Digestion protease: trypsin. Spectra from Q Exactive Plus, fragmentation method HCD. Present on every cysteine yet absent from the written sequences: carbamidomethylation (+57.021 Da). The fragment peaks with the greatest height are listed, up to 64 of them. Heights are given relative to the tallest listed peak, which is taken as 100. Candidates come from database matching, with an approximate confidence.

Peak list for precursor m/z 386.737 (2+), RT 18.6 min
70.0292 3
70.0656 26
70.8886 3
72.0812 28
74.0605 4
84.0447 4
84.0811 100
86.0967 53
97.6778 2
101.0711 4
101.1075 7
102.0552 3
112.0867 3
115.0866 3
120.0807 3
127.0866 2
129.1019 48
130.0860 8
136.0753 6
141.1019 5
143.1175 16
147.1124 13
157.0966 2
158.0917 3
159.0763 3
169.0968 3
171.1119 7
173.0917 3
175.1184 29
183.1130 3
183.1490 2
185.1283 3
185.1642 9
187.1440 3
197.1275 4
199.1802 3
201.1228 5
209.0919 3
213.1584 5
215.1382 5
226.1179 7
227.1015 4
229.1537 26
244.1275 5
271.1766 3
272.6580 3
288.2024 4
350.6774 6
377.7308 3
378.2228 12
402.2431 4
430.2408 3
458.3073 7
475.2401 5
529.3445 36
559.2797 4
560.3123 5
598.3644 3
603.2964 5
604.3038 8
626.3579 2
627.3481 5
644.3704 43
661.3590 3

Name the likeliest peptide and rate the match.
#1 KN[Deamidated]AGILR (confident)

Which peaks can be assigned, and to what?
84.0811 is imm(K-NH3), 86.0967 is imm(L/I), 101.1075 is a1, 112.0867 is imm(R-NH3), 158.0917 is y1-NH3, 175.1184 is y1, 226.1179 is b2-H2O, 227.1015 is b2-NH3, 244.1275 is b2, 271.1766 is y2-NH3, 288.2024 is y2, 377.7308 is precursor-H2O++, 378.2228 is precursor-NH3++, 458.3073 is y4, 529.3445 is y5, 627.3481 is y6-NH3, 644.3704 is y6

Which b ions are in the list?
b2.

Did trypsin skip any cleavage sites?
1; cleavage was missed after K1.